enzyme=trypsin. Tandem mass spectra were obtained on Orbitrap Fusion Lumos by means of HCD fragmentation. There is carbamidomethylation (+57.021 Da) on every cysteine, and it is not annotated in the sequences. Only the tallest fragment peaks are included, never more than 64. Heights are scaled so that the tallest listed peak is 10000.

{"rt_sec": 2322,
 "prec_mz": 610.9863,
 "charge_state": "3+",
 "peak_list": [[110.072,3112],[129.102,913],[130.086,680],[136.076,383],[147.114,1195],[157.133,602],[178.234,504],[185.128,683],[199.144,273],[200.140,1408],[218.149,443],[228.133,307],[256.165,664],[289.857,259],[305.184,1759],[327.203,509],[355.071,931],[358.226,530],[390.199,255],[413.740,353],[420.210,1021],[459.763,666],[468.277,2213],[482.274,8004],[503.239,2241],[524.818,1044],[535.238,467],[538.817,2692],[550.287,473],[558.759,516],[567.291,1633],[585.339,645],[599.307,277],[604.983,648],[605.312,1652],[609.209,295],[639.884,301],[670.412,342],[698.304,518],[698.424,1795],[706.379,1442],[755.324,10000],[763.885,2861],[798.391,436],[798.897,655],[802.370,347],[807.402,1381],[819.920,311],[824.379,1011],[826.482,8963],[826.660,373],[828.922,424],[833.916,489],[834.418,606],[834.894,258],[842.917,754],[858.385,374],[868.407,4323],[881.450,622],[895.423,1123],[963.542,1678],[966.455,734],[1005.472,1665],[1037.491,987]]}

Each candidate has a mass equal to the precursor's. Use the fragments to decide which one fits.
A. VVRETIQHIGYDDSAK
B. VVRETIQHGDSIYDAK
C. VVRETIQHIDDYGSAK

Result: A, VVRETIQHIGYDDSAK.

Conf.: 99%
Marked peaks: 110.072: immonium H | 129.102: y1-H2O | 130.086: y1-NH3 | 136.076: immonium Y | 147.114: y1 | 199.144: b2 | 200.140: y2-H2O | 218.149: y2 | 305.184: y3 | 413.740: b7^2+ | 420.210: y4 | 482.274: b8^2+ | 503.239: y9^2+ | 535.238: y5 | 538.817: b9^2+ | 558.759: y10-NH3^2+ | 585.339: b5 | 604.983: precursor-H2O^3+ | 605.312: precursor-NH3^3+ | 698.304: y6 | 698.424: b6 | 706.379: b12^2+ | 755.324: y7 | 763.885: b13^2+ | 798.391: b14-H2O^2+ | 798.897: b14-NH3^2+ | 807.402: b14^2+ | 826.482: b7 | 833.916: b15-H2O^2+ | 834.418: b15-NH3^2+ | 842.917: b15^2+ | 868.407: y8 | 963.542: b8 | 1005.472: y9